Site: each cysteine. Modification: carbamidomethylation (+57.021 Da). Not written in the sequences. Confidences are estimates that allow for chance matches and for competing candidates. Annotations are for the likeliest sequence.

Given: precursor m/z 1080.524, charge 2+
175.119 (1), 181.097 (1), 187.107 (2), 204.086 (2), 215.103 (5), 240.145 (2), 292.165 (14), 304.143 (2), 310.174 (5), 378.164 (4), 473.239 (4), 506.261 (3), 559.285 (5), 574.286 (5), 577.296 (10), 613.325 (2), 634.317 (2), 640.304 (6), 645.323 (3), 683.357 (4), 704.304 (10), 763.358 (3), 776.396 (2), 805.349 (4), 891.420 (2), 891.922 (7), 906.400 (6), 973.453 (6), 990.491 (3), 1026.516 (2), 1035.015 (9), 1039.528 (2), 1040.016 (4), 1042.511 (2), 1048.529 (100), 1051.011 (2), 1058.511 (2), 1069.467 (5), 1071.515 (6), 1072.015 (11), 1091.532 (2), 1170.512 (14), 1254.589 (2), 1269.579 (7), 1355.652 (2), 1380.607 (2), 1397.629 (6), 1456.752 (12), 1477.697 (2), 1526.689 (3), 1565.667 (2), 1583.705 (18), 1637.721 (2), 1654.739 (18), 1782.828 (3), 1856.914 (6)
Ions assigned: 175.119 -> y1, 683.357 -> y6, 1042.511 -> y9, 1456.752 -> y13, 1856.914 -> y17, 304.143 -> b2, 704.304 -> b6, 805.349 -> b7, 1477.697 -> b13, 240.145 -> b2-CH4SO, 640.304 -> b6-CH4SO, 1048.529 -> precursor-CH4SO++, 1071.515 -> precursor-H2O++, 1072.015 -> precursor-NH3++
Possible peptides:
  M(+15.99)RPSTDTITVMVENSHGLR: 90%
Molecular formula: C88H150N28O31S2 | Share of listed intensity explained: 45% | Precursor neutral mass: 2159.033 Da | Order not shown by the fragments: M1-R2, P3-D6, I8-V10, M11-E13, N14-L18

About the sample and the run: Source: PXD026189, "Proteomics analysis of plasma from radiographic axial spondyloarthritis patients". The material is from Homo sapiens. Sample conditions: material: depleted plasma; time: baseline; treatment: none (pre-treatment); clinical group: axial spondyloarthritis, responder. Digestion enzyme: trypsin. Note that the instrument was Q Exactive HF.